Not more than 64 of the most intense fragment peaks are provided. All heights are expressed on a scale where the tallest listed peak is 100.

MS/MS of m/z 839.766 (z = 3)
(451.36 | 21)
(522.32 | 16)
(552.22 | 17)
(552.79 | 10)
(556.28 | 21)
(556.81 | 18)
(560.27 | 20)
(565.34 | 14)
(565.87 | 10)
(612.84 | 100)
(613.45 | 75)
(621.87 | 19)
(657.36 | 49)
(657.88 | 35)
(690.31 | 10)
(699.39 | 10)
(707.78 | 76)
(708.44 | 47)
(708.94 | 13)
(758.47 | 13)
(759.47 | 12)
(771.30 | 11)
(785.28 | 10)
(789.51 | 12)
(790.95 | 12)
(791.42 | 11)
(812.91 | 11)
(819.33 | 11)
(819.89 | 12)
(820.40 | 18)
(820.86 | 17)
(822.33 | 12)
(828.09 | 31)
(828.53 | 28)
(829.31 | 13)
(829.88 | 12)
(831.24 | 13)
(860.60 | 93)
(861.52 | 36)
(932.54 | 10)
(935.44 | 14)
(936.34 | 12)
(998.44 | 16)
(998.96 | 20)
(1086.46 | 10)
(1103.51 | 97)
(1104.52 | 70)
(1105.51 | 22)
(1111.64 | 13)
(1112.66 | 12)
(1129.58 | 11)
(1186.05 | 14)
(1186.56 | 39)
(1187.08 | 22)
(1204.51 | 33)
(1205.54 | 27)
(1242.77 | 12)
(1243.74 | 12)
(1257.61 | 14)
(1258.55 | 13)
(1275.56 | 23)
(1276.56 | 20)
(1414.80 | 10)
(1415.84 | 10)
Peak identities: y4 560.27; b10²⁺ 657.36; b11²⁺ 707.78; b4 789.51; y6-NH3 819.33; y15²⁺ 829.88; b5 860.60; b5 iso1 861.52; y7 935.44; y9-NH3 1086.46; y9 1103.51; y9 iso1 1104.52; b8-H2O 1111.64; b8 1129.58; b19²⁺ 1186.56; y10 1204.51; y10 iso1 1205.54; b9 1242.77; y11-H2O 1257.61; y11-H2O iso1 1258.55; y11 1275.56; y11 iso1 1276.56; b11 1414.80; b11 iso1 1415.84
Best hit: [TMTpro]-IIEEAPATIATPAVFEHM[Oxidation]EQ
Confidence: 0.90
Calculated monoisotopic mass: 2516.2793 Da
Intensity explained: 47%
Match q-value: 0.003
Observed mass: 2516.276 Da
Residues whose order the peaks leave open: I1-E4, P6-T8, P12-A13, V14-E16, H17-E19

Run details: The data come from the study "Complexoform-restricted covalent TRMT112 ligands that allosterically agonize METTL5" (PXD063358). The biological material was derived from Homo sapiens. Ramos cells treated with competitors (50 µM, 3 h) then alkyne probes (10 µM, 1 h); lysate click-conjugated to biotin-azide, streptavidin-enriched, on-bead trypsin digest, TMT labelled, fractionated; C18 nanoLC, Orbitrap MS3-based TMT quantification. The proteins had been digested by trypsin. Dissociation method: CID. Fragment tolerance: 0.5 m/z.